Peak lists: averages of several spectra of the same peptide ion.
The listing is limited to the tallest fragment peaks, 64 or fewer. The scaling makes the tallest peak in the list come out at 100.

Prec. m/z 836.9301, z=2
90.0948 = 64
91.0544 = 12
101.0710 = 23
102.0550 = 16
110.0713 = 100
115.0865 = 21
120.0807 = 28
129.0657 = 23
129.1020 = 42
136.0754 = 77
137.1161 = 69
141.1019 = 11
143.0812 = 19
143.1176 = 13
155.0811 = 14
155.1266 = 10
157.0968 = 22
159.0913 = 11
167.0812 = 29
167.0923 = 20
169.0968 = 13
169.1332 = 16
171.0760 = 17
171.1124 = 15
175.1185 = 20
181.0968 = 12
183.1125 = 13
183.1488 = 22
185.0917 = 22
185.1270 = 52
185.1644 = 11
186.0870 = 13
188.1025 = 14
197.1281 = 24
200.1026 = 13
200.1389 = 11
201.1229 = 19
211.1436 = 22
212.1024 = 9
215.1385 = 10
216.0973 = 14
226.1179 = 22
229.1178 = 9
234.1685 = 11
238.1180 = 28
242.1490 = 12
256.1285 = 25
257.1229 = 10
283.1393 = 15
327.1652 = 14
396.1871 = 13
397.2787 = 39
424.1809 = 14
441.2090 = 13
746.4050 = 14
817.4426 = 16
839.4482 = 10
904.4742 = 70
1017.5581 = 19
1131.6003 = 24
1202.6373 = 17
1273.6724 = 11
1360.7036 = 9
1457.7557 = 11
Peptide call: NTPSAANISAYADIVR(+10)
Probability correct: 0.99
Modifications: a heavy SILAC label on R16
Chemical formula: C65[13C]6H115N17[15N]4O25
Matched intensity: 34%
Bonds covered: 11 of 15
Taxon: Escherichia coli
Residues whose order the peaks leave open: N1-T2, Y11-D13, I14-V15
Annotation:
y(1) 185.1270
y(3) 397.2787
y(6) 746.4050
y(7) 817.4426
y(8) 904.4742
y(9) 1017.5581
y(10) 1131.6003
y(11) 1202.6373
y(12) 1273.6724
y(13) 1360.7036
y(14) 1457.7557
b(2) 216.0973
a(2) 188.1025
PSA-H2O internal 238.1180
PSA internal 256.1285
AAN internal 257.1229
PSAA internal 327.1652
PSAAN internal 441.2090
imm(Y) 136.0754

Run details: The origin of the sample is Escherichia coli. The spectra were recorded with HCD fragmentation.